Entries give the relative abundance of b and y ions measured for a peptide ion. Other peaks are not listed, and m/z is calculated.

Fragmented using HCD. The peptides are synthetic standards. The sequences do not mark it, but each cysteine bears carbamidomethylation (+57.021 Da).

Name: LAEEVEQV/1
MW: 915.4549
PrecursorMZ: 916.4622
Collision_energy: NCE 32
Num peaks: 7
185.128 50 b2
246.145 26 y2
314.171 56 b3
375.187 15 y3
443.214 100 b4
542.282 38 b5
671.325 16 b6

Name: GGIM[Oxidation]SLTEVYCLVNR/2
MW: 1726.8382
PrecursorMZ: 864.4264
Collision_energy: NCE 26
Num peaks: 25
175.119 5 y1
228.134 19 b3
289.162 23 y2
375.170 25 b4
388.230 15 y3
462.202 9 b5
501.314 11 y4
575.286 12 b6
661.345 28 y5
676.333 6 b7
750.863 7 y12^2
805.376 5 b8
807.405 3 y13^2
824.408 64 y6
904.444 9 b9
923.477 35 y7
1052.519 44 y8
1067.508 3 b10
1153.567 100 y9
1227.538 2 b11
1266.651 19 y10
1340.622 2 b12
1353.683 42 y11
1439.691 2 b13
1500.719 4 y12

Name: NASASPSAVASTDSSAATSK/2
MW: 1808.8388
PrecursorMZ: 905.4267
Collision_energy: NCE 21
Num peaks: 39
147.113 1 y1
186.087 13 b2
234.145 6 y2
273.119 6 b3
335.193 8 y3
344.156 11 b4
406.230 4 y4
431.188 47 b5
477.267 4 y5
528.241 2 b6
564.299 2 y6
615.273 3 b7
651.331 4 y7
686.310 8 b8
690.336 27 y15^2
733.852 19 y16^2
766.358 7 y8
769.371 10 y17^2
785.379 22 b9
812.887 26 y18^2
848.405 5 y19^2
856.416 11 b10
867.405 8 y9
943.448 4 b11
954.437 25 y10
1025.475 51 y11
1044.496 2 b12
1124.543 22 y12
1159.523 2 b13
1195.580 7 y13
1246.555 2 b14
1282.612 3 y14
1379.665 100 y15
1404.624 2 b16
1466.697 30 y16
1475.661 4 b17
1537.734 7 y17
1576.708 3 b18
1624.766 2 y18

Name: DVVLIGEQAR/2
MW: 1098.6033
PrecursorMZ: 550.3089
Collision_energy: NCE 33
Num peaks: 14
175.119 8 y1
215.103 63 b2
246.156 4 y2
314.171 69 b3
337.185 4 y6^2
374.215 7 y3
393.727 1 y7^2
427.255 22 b4
503.257 9 y4
540.339 2 b5
560.279 100 y5
673.363 82 y6
786.447 58 y7
885.515 23 y8

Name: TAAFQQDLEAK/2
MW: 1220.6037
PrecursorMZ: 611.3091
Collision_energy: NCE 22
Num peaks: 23
147.113 11 y1
173.092 100 b2
218.150 30 y2
244.129 84 b3
347.193 16 y3
391.198 22 b4
416.214 17 y7^2
460.277 9 y4
489.748 36 y8^2
519.256 11 b5
525.267 89 y9^2
560.785 13 y10^2
575.304 17 y5
647.315 4 b6
703.362 36 y6
762.342 3 b7
831.421 44 y7
875.426 3 b8
978.489 41 y8
1004.468 5 b9
1049.526 49 y9
1075.505 2 b10
1120.563 1 y10

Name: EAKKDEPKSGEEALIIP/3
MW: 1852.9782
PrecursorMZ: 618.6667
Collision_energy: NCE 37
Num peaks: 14
116.071 100 y1
201.087 5 b2
229.155 17 y2
457.277 3 b4
572.304 6 b5
600.299 7 b11^2
664.820 7 b12^2
700.339 38 b13^2
701.346 17 b6
756.881 37 b14^2
813.423 13 b15^2
926.494 8 b8
1399.670 2 b13
1512.754 3 b14